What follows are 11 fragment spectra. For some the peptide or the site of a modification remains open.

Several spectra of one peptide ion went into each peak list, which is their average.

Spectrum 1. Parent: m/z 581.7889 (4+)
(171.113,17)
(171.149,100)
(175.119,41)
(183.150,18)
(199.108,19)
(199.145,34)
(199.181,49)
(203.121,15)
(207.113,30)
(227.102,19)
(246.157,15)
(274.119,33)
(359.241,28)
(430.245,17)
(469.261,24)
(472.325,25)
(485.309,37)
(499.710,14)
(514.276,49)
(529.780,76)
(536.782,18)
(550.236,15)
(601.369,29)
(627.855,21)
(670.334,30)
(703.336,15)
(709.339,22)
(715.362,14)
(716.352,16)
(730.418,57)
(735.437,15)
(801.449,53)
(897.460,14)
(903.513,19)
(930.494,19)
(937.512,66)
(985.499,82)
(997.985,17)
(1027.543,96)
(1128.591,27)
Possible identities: {"VVMSN[+0.9840]HDFHKTPEAEEIIAR": "99%"}
Modified residues: deamidation on N5
Protein match: 3-dehydroquinate dehydratase (aroD, P05194)
Organism: Escherichia coli
Matched peaks:
(171.113,17) = int(TP-CO)
(171.149,100) = a2
(175.119,41) = y1
(183.150,18) = unassigned
(199.108,19) = int(TP)
(199.145,34) = b2
(199.181,49) = unassigned
(203.121,15) = unassigned
(207.113,30) = unassigned
(227.102,19) = int(PE)
(246.157,15) = y2
(274.119,33) = unassigned
(359.241,28) = y3
(430.245,17) = unassigned
(469.261,24) = unassigned
(472.325,25) = y4
(485.309,37) = unassigned
(499.710,14) = unassigned
(514.276,49) = y9++
(529.780,76) = unassigned
(536.782,18) = unassigned
(550.236,15) = unassigned
(601.369,29) = y5
(627.855,21) = unassigned
(670.334,30) = unassigned
(703.336,15) = unassigned
(709.339,22) = y18+++
(715.362,14) = unassigned
(716.352,16) = unassigned
(730.418,57) = y6
(735.437,15) = unassigned
(801.449,53) = y7
(897.460,14) = unassigned
(903.513,19) = unassigned
(930.494,19) = y8
(937.512,66) = unassigned
(985.499,82) = unassigned
(997.985,17) = y17++
(1027.543,96) = y9
(1128.591,27) = y10

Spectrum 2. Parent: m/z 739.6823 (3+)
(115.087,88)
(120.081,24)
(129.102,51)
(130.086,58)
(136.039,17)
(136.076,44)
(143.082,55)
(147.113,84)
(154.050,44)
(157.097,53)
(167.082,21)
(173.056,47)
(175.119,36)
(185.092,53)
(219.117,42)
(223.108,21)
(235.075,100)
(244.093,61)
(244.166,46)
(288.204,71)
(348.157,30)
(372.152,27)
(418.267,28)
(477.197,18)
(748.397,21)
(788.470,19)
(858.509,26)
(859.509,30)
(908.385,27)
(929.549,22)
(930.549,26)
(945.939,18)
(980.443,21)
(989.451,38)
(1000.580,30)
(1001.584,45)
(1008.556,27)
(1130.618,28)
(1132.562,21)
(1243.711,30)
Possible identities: {"AAPSYEELSNSQELLETGIK, carrying a potassium ion in place of a proton (+37.956 Da) at an undetermined site": "90%"}
Protein match: ATP synthase subunit beta (atpD, P0ABB4)
Organism: Escherichia coli
Matched peaks:
(115.087,88) = a2
(120.081,24) = unassigned
(129.102,51) = y1-H2O
(130.086,58) = y1-NH3
(136.039,17) = unassigned
(136.076,44) = Imm-Y
(143.082,55) = b2
(147.113,84) = y1
(154.050,44) = unassigned
(157.097,53) = unassigned
(167.082,21) = unassigned
(173.056,47) = unassigned
(175.119,36) = unassigned
(185.092,53) = unassigned
(219.117,42) = unassigned
(223.108,21) = unassigned
(235.075,100) = unassigned
(244.093,61) = unassigned
(244.166,46) = unassigned
(288.204,71) = unassigned
(348.157,30) = int(PSY)
(372.152,27) = unassigned
(418.267,28) = y4
(477.197,18) = int(PSYE)
(748.397,21) = unassigned
(788.470,19) = unassigned
(858.509,26) = unassigned
(859.509,30) = unassigned
(908.385,27) = unassigned
(929.549,22) = unassigned
(930.549,26) = unassigned
(945.939,18) = y16++
(980.443,21) = unassigned
(989.451,38) = y17++
(1000.580,30) = unassigned
(1001.584,45) = unassigned
(1008.556,27) = unassigned
(1130.618,28) = unassigned
(1132.562,21) = unassigned
(1243.711,30) = unassigned

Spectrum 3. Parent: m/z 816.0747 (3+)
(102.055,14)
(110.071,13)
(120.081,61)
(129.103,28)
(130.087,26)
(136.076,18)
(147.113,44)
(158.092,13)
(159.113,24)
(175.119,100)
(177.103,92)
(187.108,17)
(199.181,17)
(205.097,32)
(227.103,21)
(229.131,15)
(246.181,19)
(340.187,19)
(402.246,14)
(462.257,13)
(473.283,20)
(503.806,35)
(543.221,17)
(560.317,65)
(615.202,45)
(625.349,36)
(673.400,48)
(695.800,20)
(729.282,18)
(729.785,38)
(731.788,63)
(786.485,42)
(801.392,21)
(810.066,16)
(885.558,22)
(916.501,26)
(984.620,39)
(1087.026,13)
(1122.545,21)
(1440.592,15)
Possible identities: {"GFSGEDATPALE[+43.9898]GADVVLISAGVAR": "45%", "GFSGE[+43.9898]DATPALEGADVVLISAGVAR": "45%"}
Localization is not certain.
Protein match: Malate dehydrogenase (mdh, P61889)
Organism: Escherichia coli
Matched peaks (best match):
(102.055,14) = Imm-E
(110.071,13) = unassigned
(120.081,61) = Imm-F
(129.103,28) = unassigned
(130.087,26) = unassigned
(136.076,18) = unassigned
(147.113,44) = unassigned
(158.092,13) = y1-NH3
(159.113,24) = unassigned
(175.119,100) = y1
(177.103,92) = a2
(187.108,17) = unassigned
(199.181,17) = unassigned
(205.097,32) = b2
(227.103,21) = unassigned
(229.131,15) = y2-NH3
(246.181,19) = unassigned
(340.187,19) = unassigned
(402.246,14) = y4
(462.257,13) = unassigned
(473.283,20) = y5
(503.806,35) = unassigned
(543.221,17) = unassigned
(560.317,65) = y6
(615.202,45) = unassigned
(625.349,36) = unassigned
(673.400,48) = y7
(695.800,20) = unassigned
(729.282,18) = unassigned
(729.785,38) = unassigned
(731.788,63) = unassigned
(786.485,42) = y8
(801.392,21) = unassigned
(810.066,16) = p-H2O+++
(885.558,22) = y9
(916.501,26) = unassigned
(984.620,39) = y10
(1087.026,13) = unassigned
(1122.545,21) = unassigned
(1440.592,15) = unassigned

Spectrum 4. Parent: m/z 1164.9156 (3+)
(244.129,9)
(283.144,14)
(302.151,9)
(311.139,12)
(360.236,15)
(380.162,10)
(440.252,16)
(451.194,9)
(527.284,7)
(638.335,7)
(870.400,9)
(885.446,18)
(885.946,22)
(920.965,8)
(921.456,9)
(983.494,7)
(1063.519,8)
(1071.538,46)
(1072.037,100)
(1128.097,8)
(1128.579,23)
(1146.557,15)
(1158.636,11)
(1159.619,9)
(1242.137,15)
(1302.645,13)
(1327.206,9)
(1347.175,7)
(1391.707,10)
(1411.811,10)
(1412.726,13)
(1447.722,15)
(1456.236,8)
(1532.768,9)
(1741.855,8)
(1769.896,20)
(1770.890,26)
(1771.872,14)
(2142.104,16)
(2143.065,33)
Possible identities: {"YFSALEEGIN[+0.9840]LLPGFAPELQGVYIEEHDGRK": "80%", "YFSALEEGINLLPGFAPELQ[+0.9840]GVYIEEHDGRK": "10%"}
Localization is not certain.
Protein match: Inducible ornithine decarboxylase (speF, P24169)
Organism: Escherichia coli
Matched peaks (best match):
(244.129,9) = unassigned
(283.144,14) = a2
(302.151,9) = int(PGF)
(311.139,12) = b2
(360.236,15) = y3
(380.162,10) = b3-H2O
(440.252,16) = unassigned
(451.194,9) = b4-H2O
(527.284,7) = unassigned
(638.335,7) = unassigned
(870.400,9) = y7
(885.446,18) = y15++
(885.946,22) = y15++ M+1
(920.965,8) = y16++
(921.456,9) = y16++ M+1
(983.494,7) = y8
(1063.519,8) = unassigned
(1071.538,46) = y19++
(1072.037,100) = y19++ M+1
(1128.097,8) = y20++
(1128.579,23) = unassigned
(1146.557,15) = y9
(1158.636,11) = unassigned
(1159.619,9) = unassigned
(1242.137,15) = y22++
(1302.645,13) = y11
(1327.206,9) = y24++
(1347.175,7) = unassigned
(1391.707,10) = y25++
(1411.811,10) = unassigned
(1412.726,13) = unassigned
(1447.722,15) = y26-NH3++
(1456.236,8) = y26++
(1532.768,9) = unassigned
(1741.855,8) = unassigned
(1769.896,20) = y15
(1770.890,26) = y15 M+1
(1771.872,14) = y15 M+2
(2142.104,16) = unassigned
(2143.065,33) = unassigned

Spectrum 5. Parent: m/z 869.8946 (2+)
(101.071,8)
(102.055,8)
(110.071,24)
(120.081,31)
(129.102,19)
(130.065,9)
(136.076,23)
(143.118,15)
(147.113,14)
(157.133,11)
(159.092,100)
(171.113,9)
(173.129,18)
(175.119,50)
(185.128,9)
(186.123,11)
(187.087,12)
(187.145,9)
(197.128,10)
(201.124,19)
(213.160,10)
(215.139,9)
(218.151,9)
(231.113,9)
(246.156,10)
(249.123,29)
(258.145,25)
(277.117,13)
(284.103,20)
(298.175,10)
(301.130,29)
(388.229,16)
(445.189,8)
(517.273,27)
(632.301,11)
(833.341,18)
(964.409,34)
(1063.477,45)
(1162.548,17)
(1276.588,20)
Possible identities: {"EFWNVVNW[+31.9898]DEAAAR": "99%"}
Modified residues: dioxidation on W8
Protein match: Superoxide dismutase [Mn] (sodA, P00448)
Organism: Escherichia coli
Matched peaks:
(101.071,8) = unassigned
(102.055,8) = a1
(110.071,24) = unassigned
(120.081,31) = Imm-F
(129.102,19) = unassigned
(130.065,9) = unassigned
(136.076,23) = unassigned
(143.118,15) = unassigned
(147.113,14) = unassigned
(157.133,11) = unassigned
(159.092,100) = Imm-W
(171.113,9) = unassigned
(173.129,18) = unassigned
(175.119,50) = y1
(185.128,9) = unassigned
(186.123,11) = unassigned
(187.087,12) = unassigned
(187.145,9) = unassigned
(197.128,10) = unassigned
(201.124,19) = unassigned
(213.160,10) = unassigned
(215.139,9) = unassigned
(218.151,9) = unassigned
(231.113,9) = unassigned
(246.156,10) = y2
(249.123,29) = a2
(258.145,25) = unassigned
(277.117,13) = b2
(284.103,20) = unassigned
(298.175,10) = unassigned
(301.130,29) = int(WN)
(388.229,16) = y4
(445.189,8) = b3-H2O
(517.273,27) = y5
(632.301,11) = y6
(833.341,18) = y7-NH3
(964.409,34) = y8
(1063.477,45) = y9
(1162.548,17) = y10
(1276.588,20) = y11

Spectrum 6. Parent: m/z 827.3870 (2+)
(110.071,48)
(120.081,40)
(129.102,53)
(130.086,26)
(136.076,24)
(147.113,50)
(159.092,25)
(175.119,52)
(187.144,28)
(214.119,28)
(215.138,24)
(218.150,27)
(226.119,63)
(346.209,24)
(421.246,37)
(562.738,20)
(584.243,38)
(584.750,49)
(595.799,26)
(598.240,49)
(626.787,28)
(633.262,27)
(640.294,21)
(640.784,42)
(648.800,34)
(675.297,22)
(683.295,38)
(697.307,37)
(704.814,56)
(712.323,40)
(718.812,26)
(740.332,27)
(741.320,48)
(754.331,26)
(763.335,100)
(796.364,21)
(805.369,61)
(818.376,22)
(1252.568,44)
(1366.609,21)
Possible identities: {"GSVNPEC[+57.0215]TLAQLGAAK + a potassium ion in place of a proton (+37.956 Da) (site open)": "90%"}
Protein match: Isocitrate lyase (aceA, P0A9G6)
Organism: Escherichia coli
Matched peaks:
(110.071,48) = unassigned
(120.081,40) = unassigned
(129.102,53) = y1-H2O
(130.086,26) = y1-NH3
(136.076,24) = unassigned
(147.113,50) = y1
(159.092,25) = unassigned
(175.119,52) = unassigned
(187.144,28) = unassigned
(214.119,28) = unassigned
(215.138,24) = unassigned
(218.150,27) = y2
(226.119,63) = b3-H2O
(346.209,24) = y4
(421.246,37) = unassigned
(562.738,20) = unassigned
(584.243,38) = unassigned
(584.750,49) = unassigned
(595.799,26) = unassigned
(598.240,49) = unassigned
(626.787,28) = unassigned
(633.262,27) = unassigned
(640.294,21) = y12-NH3++
(640.784,42) = unassigned
(648.800,34) = y12++
(675.297,22) = unassigned
(683.295,38) = unassigned
(697.307,37) = y13-NH3++
(704.814,56) = unassigned
(712.323,40) = unassigned
(718.812,26) = unassigned
(740.332,27) = unassigned
(741.320,48) = unassigned
(754.331,26) = unassigned
(763.335,100) = unassigned
(796.364,21) = unassigned
(805.369,61) = unassigned
(818.376,22) = p-H2O++
(1252.568,44) = unassigned
(1366.609,21) = unassigned

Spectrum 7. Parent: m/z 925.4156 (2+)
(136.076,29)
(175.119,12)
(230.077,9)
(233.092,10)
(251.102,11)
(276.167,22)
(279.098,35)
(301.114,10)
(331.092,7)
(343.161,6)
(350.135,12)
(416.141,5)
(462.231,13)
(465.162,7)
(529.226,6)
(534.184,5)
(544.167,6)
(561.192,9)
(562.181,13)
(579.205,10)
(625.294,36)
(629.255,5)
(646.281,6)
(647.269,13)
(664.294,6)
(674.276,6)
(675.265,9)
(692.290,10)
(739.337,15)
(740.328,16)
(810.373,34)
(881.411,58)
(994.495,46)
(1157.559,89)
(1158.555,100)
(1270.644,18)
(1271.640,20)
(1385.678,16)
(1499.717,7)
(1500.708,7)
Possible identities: {"YDAN[+0.9840]N[+0.9840]IYLAANYGETR": "99%"}
Modified residues: deamidation on N4 and deamidation on N5
Protein match: Outer membrane porin F (ompF, P02931)
Organism: Escherichia coli
Matched peaks:
(136.076,29) = Imm-Y
(175.119,12) = y1
(230.077,9) = unassigned
(233.092,10) = unassigned
(251.102,11) = a2
(276.167,22) = y2
(279.098,35) = b2
(301.114,10) = unassigned
(331.092,7) = unassigned
(343.161,6) = unassigned
(350.135,12) = b3
(416.141,5) = unassigned
(462.231,13) = y4
(465.162,7) = b4
(529.226,6) = unassigned
(534.184,5) = unassigned
(544.167,6) = unassigned
(561.192,9) = unassigned
(562.181,13) = b5-H2O
(579.205,10) = unassigned
(625.294,36) = y5
(629.255,5) = unassigned
(646.281,6) = unassigned
(647.269,13) = unassigned
(664.294,6) = unassigned
(674.276,6) = unassigned
(675.265,9) = b6-H2O
(692.290,10) = unassigned
(739.337,15) = y6
(740.328,16) = unassigned
(810.373,34) = y7
(881.411,58) = y8
(994.495,46) = y9
(1157.559,89) = y10
(1158.555,100) = y10 M+1
(1270.644,18) = y11
(1271.640,20) = y11 M+1
(1385.678,16) = y12
(1499.717,7) = unassigned
(1500.708,7) = y13

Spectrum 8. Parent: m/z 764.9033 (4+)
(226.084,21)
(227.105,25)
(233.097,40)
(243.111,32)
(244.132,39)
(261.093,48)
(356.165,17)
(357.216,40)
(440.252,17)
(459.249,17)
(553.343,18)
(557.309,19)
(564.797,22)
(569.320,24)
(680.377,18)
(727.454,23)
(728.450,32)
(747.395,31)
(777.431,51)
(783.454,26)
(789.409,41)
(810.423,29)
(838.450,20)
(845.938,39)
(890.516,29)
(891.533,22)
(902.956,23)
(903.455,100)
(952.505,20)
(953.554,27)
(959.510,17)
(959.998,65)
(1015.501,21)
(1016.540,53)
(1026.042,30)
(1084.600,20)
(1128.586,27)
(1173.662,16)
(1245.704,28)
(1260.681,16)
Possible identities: {"YNRNQLPELIEQINASGYGLTLGVHTR": "90%"}
Modified residues: none
Protein match: Bifunctional protein PutA (putA, P09546)
Organism: Escherichia coli
Matched peaks:
(226.084,21) = unassigned
(227.105,25) = unassigned
(233.097,40) = unassigned
(243.111,32) = unassigned
(244.132,39) = unassigned
(261.093,48) = b2-NH3
(356.165,17) = unassigned
(357.216,40) = unassigned
(440.252,17) = unassigned
(459.249,17) = unassigned
(553.343,18) = unassigned
(557.309,19) = unassigned
(564.797,22) = b9++
(569.320,24) = y5
(680.377,18) = unassigned
(727.454,23) = unassigned
(728.450,32) = unassigned
(747.395,31) = unassigned
(777.431,51) = unassigned
(783.454,26) = y7
(789.409,41) = b6
(810.423,29) = unassigned
(838.450,20) = unassigned
(845.938,39) = unassigned
(890.516,29) = unassigned
(891.533,22) = unassigned
(902.956,23) = unassigned
(903.455,100) = unassigned
(952.505,20) = unassigned
(953.554,27) = y9
(959.510,17) = unassigned
(959.998,65) = unassigned
(1015.501,21) = b8
(1016.540,53) = unassigned
(1026.042,30) = unassigned
(1084.600,20) = unassigned
(1128.586,27) = b9
(1173.662,16) = unassigned
(1245.704,28) = unassigned
(1260.681,16) = y12

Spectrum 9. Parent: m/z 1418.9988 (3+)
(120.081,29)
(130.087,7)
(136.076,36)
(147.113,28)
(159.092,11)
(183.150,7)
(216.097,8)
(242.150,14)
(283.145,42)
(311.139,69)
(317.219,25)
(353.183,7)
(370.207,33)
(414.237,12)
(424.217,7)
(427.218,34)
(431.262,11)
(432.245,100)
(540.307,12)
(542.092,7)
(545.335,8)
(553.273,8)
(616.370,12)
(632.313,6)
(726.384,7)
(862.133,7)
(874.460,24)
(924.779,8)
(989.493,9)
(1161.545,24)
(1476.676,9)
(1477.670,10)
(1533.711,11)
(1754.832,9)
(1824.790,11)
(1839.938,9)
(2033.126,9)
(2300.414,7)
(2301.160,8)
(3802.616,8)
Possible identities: {"YFVPITDLWGGQLSYIGFTN[+0.9840]FDWGSDLGDDSGNAIN[+0.9840]GIK": "85%", "YFVPITDLWGGQ[+0.9840]LSYIGFTNFDWGSDLGDDSGNAIN[+0.9840]GIK": "5%"}
Localization is not certain.
Modified residues: deamidation on N20 and deamidation on N36
Protein match: Nucleoside-specific channel-forming protein Tsx (tsx, P0A927)
Organism: Escherichia coli
Matched peaks (best match):
(120.081,29) = Imm-F
(130.087,7) = y1-NH3
(136.076,36) = Imm-Y
(147.113,28) = y1
(159.092,11) = Imm-W
(183.150,7) = unassigned
(216.097,8) = unassigned
(242.150,14) = int(QL)
(283.145,42) = a2
(311.139,69) = b2
(317.219,25) = y3
(353.183,7) = unassigned
(370.207,33) = unassigned
(414.237,12) = y4-H2O
(424.217,7) = unassigned
(427.218,34) = int(PITD)
(431.262,11) = unassigned
(432.245,100) = y4
(540.307,12) = int(PITDL)
(542.092,7) = unassigned
(545.335,8) = y5
(553.273,8) = unassigned
(616.370,12) = y6
(632.313,6) = unassigned
(726.384,7) = int(PITDLW)
(862.133,7) = unassigned
(874.460,24) = y9
(924.779,8) = unassigned
(989.493,9) = y10
(1161.545,24) = y12
(1476.676,9) = y15
(1477.670,10) = y15 M+1
(1533.711,11) = y16
(1754.832,9) = unassigned
(1824.790,11) = unassigned
(1839.938,9) = unassigned
(2033.126,9) = unassigned
(2300.414,7) = unassigned
(2301.160,8) = unassigned
(3802.616,8) = unassigned

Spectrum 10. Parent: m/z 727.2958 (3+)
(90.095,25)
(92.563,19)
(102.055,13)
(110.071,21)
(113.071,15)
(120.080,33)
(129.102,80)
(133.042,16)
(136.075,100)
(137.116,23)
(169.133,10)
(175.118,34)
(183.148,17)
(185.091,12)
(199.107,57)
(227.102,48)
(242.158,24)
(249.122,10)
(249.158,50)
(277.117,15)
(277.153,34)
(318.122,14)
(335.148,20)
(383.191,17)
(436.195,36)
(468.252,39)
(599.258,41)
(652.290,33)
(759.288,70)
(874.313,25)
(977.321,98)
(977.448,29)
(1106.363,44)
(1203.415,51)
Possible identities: {"YKSDTGPLDPECDC[+57.0215]YTC[+57.0215]R": "98%"}
Modified residues: carbamidomethylation on C14 and carbamidomethylation on C17
Protein match: Queuine tRNA-ribosyltransferase (tgt, P0A847)
Organism: Escherichia coli
Matched peaks:
(90.095,25) = unassigned
(92.563,19) = unassigned
(102.055,13) = Imm-E
(110.071,21) = unassigned
(113.071,15) = unassigned
(120.080,33) = unassigned
(129.102,80) = unassigned
(133.042,16) = Imm-C(cam)
(136.075,100) = Imm-Y
(137.116,23) = unassigned
(169.133,10) = unassigned
(175.118,34) = y1
(183.148,17) = unassigned
(185.091,12) = unassigned
(199.107,57) = int(PE-CO)
(227.102,48) = int(PE)
(242.158,24) = unassigned
(249.122,10) = unassigned
(249.158,50) = unassigned
(277.117,15) = unassigned
(277.153,34) = unassigned
(318.122,14) = y2-NH3
(335.148,20) = y2
(383.191,17) = int(GPLD)
(436.195,36) = y3
(468.252,39) = unassigned
(599.258,41) = y4
(652.290,33) = b6
(759.288,70) = y5
(874.313,25) = y6
(977.321,98) = y7
(977.448,29) = b9
(1106.363,44) = y8
(1203.415,51) = y9

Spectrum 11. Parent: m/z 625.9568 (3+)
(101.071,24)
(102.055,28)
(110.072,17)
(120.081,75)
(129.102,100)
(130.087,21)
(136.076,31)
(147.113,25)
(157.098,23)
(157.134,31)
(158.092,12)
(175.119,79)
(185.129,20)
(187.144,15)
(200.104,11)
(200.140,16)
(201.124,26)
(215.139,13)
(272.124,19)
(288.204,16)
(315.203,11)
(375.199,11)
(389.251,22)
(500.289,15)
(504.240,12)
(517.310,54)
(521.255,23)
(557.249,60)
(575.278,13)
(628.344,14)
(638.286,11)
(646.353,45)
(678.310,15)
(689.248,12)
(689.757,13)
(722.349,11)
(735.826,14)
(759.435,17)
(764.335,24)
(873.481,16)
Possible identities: {"GVDLGDFPVMTFAEAER plus a sodium ion in place of a proton (+21.982 Da), site not determined": "90%"}
Protein match: Aspartate--tRNA ligase (aspS, P21889)
Organism: Escherichia coli
Matched peaks:
(101.071,24) = unassigned
(102.055,28) = Imm-E
(110.072,17) = unassigned
(120.081,75) = Imm-F
(129.102,100) = a2
(130.087,21) = unassigned
(136.076,31) = unassigned
(147.113,25) = unassigned
(157.098,23) = b2
(157.134,31) = unassigned
(158.092,12) = y1-NH3
(175.119,79) = y1
(185.129,20) = unassigned
(187.144,15) = unassigned
(200.104,11) = unassigned
(200.140,16) = unassigned
(201.124,26) = unassigned
(215.139,13) = unassigned
(272.124,19) = b3
(288.204,16) = unassigned
(315.203,11) = unassigned
(375.199,11) = y3
(389.251,22) = unassigned
(500.289,15) = unassigned
(504.240,12) = y4
(517.310,54) = unassigned
(521.255,23) = unassigned
(557.249,60) = unassigned
(575.278,13) = y5
(628.344,14) = unassigned
(638.286,11) = unassigned
(646.353,45) = unassigned
(678.310,15) = unassigned
(689.248,12) = unassigned
(689.757,13) = unassigned
(722.349,11) = y6
(735.826,14) = unassigned
(759.435,17) = unassigned
(764.335,24) = unassigned
(873.481,16) = unassigned

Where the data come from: organism=Escherichia coli. Fragmentation mode: HCD.